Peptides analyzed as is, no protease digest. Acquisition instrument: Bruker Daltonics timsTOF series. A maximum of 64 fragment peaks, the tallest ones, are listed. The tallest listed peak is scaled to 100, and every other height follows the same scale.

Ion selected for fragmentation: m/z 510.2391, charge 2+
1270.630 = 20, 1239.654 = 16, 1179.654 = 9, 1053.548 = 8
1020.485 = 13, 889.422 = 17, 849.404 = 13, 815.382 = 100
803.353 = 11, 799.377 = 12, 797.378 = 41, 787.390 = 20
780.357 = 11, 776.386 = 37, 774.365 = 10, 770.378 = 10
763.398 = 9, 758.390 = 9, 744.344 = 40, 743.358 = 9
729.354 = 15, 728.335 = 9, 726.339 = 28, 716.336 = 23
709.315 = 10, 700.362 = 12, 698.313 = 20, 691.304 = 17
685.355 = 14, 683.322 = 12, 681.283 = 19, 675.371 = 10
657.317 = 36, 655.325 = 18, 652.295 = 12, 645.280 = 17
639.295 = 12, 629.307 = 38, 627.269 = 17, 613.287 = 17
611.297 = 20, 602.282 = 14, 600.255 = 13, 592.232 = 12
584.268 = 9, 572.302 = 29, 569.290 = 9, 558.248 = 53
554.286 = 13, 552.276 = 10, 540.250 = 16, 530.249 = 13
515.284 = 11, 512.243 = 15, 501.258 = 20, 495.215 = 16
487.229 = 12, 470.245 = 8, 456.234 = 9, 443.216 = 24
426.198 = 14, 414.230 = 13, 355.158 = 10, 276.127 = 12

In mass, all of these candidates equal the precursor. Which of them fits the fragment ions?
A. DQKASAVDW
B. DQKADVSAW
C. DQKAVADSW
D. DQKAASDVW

Answer: B, DQKADVSAW. Matched fragment ions of the b and y series: 5 for A, 7 for B, 4 for C and 4 for D.

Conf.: 99%
Explained peaks: 815.38 = b8, 558.25 = b5, 797.38 = b8-18, 744.34 = b7, 776.39 = y7, 657.32 = b6, 726.34 = b7-18, 443.22 = b4, 787.39 = a8, 426.20 = b4-17, 414.23 = int(KADV), 530.25 = a5, 276.13 = y2, 639.30 = b6-18, 355.16 = b3-17, 758.39 = y7-18